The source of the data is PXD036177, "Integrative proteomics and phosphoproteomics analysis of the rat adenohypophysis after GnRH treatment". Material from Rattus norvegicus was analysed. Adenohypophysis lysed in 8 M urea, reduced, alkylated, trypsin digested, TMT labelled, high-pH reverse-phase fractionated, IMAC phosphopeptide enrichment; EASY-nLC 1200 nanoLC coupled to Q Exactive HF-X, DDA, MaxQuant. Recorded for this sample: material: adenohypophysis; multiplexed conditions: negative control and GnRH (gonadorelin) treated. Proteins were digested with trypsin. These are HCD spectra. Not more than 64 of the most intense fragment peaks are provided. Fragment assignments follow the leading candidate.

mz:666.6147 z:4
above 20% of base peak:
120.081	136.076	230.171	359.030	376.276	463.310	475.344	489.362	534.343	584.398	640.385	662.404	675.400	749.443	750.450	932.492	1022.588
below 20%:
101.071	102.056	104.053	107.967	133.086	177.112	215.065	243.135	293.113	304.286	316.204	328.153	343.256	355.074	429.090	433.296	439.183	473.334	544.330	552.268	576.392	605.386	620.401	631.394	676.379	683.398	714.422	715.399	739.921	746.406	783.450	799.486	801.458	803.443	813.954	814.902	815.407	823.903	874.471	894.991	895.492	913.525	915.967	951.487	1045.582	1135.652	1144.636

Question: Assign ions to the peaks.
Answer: y(1) = 376.276, y(2) = 475.344, y(3) = 576.392, y(5) = 750.450, y(6) = 913.525, b(4) = 640.385, b(5) = 803.443, b(6) = 932.492, b(7) = 1045.582, b(8) = 1144.636, y(6)-H2O = 895.492, int(YSST) = 439.183, int(PLYELV) = 715.399, imm. E = 102.056, imm. F = 120.081, imm. Y = 136.076, tag ion = 230.171

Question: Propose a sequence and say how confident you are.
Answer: {"(+229.16)-AEPLYELVTATDFAYSSTVK(+229.16)": "99%"}

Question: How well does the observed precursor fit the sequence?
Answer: The error is +5.6 ppm, given a calculated m/z of 666.6110.

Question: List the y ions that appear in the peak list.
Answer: y1, y2, y3, y5 and y6.

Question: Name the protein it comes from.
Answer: Complement component C8 beta chain (C8b, P55314), residues 466 to 485.

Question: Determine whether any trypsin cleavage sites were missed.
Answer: No missed cleavages.